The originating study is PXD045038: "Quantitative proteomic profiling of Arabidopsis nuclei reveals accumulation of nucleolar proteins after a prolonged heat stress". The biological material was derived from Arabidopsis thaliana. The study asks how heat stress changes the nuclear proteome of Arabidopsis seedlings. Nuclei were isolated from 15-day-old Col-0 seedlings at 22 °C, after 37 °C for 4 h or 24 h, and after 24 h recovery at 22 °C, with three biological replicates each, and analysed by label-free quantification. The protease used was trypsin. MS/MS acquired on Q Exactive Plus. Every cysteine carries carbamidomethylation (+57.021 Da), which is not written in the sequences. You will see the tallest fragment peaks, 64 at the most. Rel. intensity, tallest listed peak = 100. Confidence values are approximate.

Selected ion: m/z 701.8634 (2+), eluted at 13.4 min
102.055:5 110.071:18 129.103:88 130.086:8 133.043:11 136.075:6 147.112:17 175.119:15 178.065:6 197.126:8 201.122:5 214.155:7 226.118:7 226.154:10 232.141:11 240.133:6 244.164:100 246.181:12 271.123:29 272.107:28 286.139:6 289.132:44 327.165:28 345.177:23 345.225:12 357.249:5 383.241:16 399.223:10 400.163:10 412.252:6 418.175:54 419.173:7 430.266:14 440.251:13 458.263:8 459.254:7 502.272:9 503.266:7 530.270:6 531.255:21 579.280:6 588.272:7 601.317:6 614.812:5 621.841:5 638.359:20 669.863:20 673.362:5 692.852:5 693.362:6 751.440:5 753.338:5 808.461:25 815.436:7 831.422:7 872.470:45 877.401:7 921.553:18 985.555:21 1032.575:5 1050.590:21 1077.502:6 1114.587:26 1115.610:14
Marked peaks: 147.112 is y1 | 246.181 is y2 | 383.241 is y3 | 530.270 is y4 | 601.317 is y5 | 815.436 is y7 | 872.470 is y8 | 985.555 is y9 | 1114.587 is y10 | 621.841 is y11^2 | 289.132 is b2 | 418.175 is b3 | 531.255 is b4 | 588.272 is b5 | 579.280 is b10^2 | 129.103 is y1-H2O | 130.086 is y1-NH3 | 638.359 is y6-CH4SO | 751.440 is y7-CH4SO | 399.223 is y7-H2O^2 | 808.461 is y8-CH4SO | 921.553 is y9-CH4SO | 1050.590 is y10-CH4SO | 271.123 is b2-H2O | 272.107 is b2-NH3 | 400.163 is b3-H2O | 133.043 is a1 | 503.266 is a4 | 669.863 is prec-CH4SO^2 | 692.852 is prec-H2O^2 | 693.362 is prec-NH3^2 | 102.055 is imm E | 110.071 is imm H
Putative IDs: {"CKELGITAM(+15.99)HVK": "very strong, 99%"}
Calculated mass: 1401.7108 Da
Mass error: +1.0 ppm
Matched intensity: 63%
Cleavages seen: 10 of 11
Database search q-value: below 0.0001
Order taken from the database: I6-T7